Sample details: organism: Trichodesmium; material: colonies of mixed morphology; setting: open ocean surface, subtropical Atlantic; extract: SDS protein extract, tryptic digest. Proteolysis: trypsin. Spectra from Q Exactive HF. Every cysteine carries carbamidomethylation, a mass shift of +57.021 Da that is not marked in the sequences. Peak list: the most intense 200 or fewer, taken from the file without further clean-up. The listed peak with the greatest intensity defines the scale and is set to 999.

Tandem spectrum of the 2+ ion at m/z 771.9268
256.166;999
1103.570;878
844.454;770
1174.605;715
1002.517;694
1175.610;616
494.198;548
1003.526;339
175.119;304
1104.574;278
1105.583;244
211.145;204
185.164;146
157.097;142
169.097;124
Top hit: GVVIATGTPSELKDR (prob. 0.99)
PTMs: none; Mass error: -1.5 ppm; Matched intensity: 85%; Cleavages seen: 7 of 14; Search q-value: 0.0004
Interpreted peaks: 175.119 y1 +R; 844.454 y7; 1002.517 y9 +GT; 1103.570 y10 +T; 1174.605 y11 +A; 157.097 b2 +GV; 256.166 b3 +V; 1003.526 y9 iso1; 1104.574 y10 iso1; 1105.583 y10 iso2; 1175.610 y11 iso1